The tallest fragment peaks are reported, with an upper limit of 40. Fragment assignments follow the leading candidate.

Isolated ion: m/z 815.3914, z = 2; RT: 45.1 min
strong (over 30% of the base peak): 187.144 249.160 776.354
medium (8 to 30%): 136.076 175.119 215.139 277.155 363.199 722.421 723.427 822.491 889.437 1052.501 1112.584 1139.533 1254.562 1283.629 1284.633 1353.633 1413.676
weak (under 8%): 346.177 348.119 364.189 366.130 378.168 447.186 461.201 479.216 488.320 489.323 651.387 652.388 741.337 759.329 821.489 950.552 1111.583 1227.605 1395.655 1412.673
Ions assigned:
136.076 → immonium Y
175.119 → y1
249.160 → a2
277.155 → b2
346.177 → int. SYI-18
348.119 → int. DSY-18
363.199 → y3
364.189 → int. SYI
366.130 → int. DSY
378.168 → int. YVD
461.201 → y4-17
479.216 → int. DSYI
759.329 → y7-17
776.354 → y7
889.437 → y8
1052.501 → y9
1139.533 → y10
1254.562 → y11
1353.633 → y12
Putative peptide: LYVDSYIPSNDTSR, 0.99
Chemical formula: C71H108N18O26; Share of listed intensity explained: 62%; Bonds covered: 8 of 13; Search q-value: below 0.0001; Observed mass: 1628.768 Da

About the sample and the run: The protease here was trypsin. These are HCD spectra.